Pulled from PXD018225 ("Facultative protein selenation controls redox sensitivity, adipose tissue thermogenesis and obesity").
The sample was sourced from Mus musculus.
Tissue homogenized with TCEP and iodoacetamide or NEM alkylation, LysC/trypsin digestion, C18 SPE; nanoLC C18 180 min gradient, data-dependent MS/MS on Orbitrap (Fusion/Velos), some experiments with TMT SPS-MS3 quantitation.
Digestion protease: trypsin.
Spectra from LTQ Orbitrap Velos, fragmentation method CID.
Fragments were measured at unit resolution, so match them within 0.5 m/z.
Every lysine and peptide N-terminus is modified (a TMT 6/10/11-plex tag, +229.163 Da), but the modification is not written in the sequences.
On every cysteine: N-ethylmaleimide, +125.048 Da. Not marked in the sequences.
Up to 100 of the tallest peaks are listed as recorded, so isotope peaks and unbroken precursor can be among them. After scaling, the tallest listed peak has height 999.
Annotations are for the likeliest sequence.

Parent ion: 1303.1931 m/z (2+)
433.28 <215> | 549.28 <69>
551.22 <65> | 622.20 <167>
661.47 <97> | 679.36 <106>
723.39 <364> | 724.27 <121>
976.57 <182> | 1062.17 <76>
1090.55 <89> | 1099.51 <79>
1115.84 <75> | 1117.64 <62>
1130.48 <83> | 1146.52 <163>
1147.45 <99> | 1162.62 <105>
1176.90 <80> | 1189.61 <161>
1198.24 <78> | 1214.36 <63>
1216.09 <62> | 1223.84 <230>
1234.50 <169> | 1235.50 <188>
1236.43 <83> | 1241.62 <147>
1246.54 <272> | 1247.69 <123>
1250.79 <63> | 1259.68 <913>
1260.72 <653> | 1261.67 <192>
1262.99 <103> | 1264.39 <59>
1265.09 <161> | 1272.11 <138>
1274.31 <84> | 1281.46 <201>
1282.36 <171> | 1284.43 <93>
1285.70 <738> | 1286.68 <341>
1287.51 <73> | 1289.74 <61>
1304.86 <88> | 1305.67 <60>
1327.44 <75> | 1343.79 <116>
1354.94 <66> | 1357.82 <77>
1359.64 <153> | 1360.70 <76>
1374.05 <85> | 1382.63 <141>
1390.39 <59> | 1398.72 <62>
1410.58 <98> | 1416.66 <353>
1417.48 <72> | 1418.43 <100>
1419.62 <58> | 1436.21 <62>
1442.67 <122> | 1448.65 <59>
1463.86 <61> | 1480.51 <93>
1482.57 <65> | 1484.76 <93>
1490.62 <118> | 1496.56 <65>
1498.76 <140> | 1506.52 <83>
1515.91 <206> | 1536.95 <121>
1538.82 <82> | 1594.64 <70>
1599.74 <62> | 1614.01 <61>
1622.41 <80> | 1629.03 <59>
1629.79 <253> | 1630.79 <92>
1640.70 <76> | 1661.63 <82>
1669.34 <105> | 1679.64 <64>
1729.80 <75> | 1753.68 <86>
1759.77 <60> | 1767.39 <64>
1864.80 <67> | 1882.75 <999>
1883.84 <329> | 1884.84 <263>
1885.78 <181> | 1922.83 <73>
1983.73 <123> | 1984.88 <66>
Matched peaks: 1099.51 [y10], 1416.66 [y13], 1515.91 [y14], 1629.79 [y15], 1882.75 [y18], 1983.73 [y19], 551.22 [b3], 622.20 [b4], 723.39 [b5], 976.57 [b8], 1090.55 [b9], 1189.61 [b10], 1922.83 [b16], 1398.72 [y13-18], 1498.76 [y14-17], 1864.80 [y18-18], 1246.54 [y11 or b11], 1359.64 [y12 or b12], 724.27 [b5 M+1], 1417.48 [y13 M+1], 1630.79 [y15 M+1], 1883.84 [y18 M+1], 1984.88 [y19 M+1]
Match: SSFATPGVNVGLFCSTPAVALGR, 0.90
PTMs: only the fixed ones
Elemental formula: C114[13C]4H186N29[15N]O34S
Calculated monoisotopic mass: 2604.3573 Da
Intensity explained: 31%
Bond coverage: 8 of 22
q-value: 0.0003
Protein: Enoyl-CoA hydratase domain-containing protein 3, mitochondrial (Echdc3, Q9D7J9)
Location: 170-192
Taxon: Mus musculus
Order not fixed by the main ion series: S1-F3, P6-V8, G11-F13, C14-T16, P17-R23